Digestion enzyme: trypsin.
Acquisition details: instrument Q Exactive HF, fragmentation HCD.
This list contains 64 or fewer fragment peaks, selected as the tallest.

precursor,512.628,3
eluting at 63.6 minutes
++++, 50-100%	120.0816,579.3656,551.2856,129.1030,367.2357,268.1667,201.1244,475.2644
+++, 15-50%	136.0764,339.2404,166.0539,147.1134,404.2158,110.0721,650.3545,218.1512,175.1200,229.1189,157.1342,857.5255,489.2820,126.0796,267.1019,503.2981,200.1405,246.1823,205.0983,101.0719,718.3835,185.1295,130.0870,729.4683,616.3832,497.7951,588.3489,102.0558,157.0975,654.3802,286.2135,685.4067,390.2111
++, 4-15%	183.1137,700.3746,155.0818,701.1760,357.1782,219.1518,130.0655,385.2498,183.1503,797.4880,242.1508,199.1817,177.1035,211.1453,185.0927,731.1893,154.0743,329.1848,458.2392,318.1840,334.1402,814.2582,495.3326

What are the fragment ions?
immonium Q 101.0719
immonium E 102.0558
immonium H 110.0721
y1 175.1200
a2 201.1244
b2 229.1189
y4 390.2111
y9-NH3 2+ 489.2820
y9 2+ 497.7951
y5 503.2981
y6 616.3832
y12 2+ 654.3802
y7 729.4683
y8 857.5255

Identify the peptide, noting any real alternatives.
{"VEAELHQLLLASGR": "very strong"}

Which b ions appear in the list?
b2.

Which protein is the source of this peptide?
Leucine-rich repeat-containing protein 14 (LRRC14, Q15048), residues 460 to 473.